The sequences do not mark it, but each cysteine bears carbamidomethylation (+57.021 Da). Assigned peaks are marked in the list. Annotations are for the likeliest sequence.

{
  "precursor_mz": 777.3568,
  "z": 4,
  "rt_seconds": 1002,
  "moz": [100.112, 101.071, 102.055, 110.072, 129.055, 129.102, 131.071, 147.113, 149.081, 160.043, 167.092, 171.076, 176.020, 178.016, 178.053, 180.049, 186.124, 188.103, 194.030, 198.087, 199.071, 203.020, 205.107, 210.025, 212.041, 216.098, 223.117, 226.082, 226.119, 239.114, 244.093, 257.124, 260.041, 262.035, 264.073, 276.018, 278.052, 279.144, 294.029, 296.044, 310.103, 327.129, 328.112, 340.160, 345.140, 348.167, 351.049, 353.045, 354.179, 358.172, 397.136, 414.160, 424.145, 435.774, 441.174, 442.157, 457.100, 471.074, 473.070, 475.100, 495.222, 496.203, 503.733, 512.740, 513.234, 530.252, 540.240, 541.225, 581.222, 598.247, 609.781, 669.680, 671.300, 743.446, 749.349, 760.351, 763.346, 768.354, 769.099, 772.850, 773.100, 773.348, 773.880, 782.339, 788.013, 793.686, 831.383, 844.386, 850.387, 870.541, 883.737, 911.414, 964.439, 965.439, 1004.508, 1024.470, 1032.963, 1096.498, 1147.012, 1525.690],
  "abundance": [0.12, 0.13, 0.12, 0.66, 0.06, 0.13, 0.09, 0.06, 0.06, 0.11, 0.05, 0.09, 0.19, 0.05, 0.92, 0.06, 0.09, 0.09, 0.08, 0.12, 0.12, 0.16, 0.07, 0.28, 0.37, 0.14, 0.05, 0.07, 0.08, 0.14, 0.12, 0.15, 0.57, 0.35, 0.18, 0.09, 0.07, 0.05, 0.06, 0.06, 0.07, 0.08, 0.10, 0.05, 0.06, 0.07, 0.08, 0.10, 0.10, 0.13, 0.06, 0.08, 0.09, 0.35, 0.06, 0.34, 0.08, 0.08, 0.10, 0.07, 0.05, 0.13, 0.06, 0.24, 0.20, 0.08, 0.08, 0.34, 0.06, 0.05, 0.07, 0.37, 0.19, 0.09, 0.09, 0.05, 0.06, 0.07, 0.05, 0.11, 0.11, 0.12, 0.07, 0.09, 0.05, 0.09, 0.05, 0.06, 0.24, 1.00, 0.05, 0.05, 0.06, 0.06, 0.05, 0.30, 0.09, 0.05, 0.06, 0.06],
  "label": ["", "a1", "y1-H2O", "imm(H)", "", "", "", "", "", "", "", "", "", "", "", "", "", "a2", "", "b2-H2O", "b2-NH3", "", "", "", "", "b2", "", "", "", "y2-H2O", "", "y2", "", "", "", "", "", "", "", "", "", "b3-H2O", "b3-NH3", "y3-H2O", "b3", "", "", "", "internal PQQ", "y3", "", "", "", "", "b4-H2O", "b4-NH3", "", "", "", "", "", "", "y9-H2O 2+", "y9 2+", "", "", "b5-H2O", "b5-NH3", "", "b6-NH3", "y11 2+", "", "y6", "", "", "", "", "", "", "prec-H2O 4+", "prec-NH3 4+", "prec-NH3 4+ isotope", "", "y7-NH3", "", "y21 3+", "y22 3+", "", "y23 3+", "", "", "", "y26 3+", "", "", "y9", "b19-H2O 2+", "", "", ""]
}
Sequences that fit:
1) QSENVGLSSELNRDTEEGHPQQPSETHT (prob. 90%)
PTMs: none; Molecular formula: C125H196N40O53; Precursor mass error: +3.5 ppm; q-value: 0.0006; Protein match: Testis-specific serine/threonine-protein kinase 1 (Tssk1b, Q61241); Organism: Mus musculus; Precursor neutral mass: 3105.398 Da

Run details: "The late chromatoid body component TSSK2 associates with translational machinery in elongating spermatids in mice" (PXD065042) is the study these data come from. The sample originates from Mus musculus. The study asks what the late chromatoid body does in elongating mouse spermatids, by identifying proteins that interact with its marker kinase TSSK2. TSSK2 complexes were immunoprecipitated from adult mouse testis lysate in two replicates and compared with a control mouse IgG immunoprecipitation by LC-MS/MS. The sample: strain: C57BL/6; material: testis lysate; treatment: anti-TSSK2 immunoprecipitation; extract: co-immunoprecipitation on Protein G beads. The peptides result from digestion with trypsin. Mass spectrometer Q Exactive HF, fragmentation HCD.